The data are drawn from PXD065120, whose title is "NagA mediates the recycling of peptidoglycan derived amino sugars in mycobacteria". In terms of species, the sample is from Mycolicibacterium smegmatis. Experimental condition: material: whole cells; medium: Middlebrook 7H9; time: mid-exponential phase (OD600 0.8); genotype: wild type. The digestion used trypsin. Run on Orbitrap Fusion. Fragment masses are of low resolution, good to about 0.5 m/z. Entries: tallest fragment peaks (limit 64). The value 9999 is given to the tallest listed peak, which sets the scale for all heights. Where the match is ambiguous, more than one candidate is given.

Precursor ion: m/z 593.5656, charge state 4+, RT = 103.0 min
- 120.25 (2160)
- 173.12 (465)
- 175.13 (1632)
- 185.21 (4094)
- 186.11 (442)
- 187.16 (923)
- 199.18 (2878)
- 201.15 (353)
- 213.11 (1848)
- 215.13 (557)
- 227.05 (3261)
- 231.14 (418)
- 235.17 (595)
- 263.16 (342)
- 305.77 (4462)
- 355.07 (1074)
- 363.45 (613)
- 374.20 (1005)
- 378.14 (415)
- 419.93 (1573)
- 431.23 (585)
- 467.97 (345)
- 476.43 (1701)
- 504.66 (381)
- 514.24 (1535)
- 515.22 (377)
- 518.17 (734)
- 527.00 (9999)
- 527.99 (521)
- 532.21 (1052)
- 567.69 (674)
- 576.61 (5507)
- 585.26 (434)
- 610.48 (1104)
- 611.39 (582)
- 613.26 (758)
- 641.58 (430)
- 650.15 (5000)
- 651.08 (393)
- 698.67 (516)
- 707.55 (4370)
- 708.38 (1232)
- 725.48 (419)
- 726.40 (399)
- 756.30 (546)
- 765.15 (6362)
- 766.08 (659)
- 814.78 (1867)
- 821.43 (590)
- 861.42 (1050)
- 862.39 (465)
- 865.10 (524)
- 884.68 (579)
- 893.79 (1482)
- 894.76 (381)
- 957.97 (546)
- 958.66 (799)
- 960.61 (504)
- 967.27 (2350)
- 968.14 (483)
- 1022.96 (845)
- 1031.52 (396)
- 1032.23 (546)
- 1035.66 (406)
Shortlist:
  VLPEFGTVDDFVTLLDAAHRR - confident, 99%
Modified residues: none
Elemental formula: C107H167N29O32
Precursor error: +0.0 ppm
Matched intensity: 66%
Bond coverage: 16 of 20
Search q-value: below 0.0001
Order taken from the database: V1-L2, A17-R20
Matched peaks: 120.25 [Imm-F]; 175.13 [y1]; 185.21 [a2]; 213.11 [b2]; 305.77 [y5(2+)]; 419.93 [y7(2+)]; 476.43 [y8(2+)]; 527.00 [y9(2+)]; 576.61 [y10(2+)]; 610.48 [y5]; 611.39 [y5+i]; 650.15 [y11(2+)]; 707.55 [y12(2+)]; 725.48 [y6]; 765.15 [y13(2+)]; 814.78 [y14(2+)]; 821.43 [y7-NH3]; 865.10 [y15(2+)]; 893.79 [y16(2+)]; 967.27 [y17(2+)]; 1022.96 [y18-H2O(2+) or y18-NH3(2+)]; 1031.52 [y18(2+)]; 1035.66 [y9-NH3]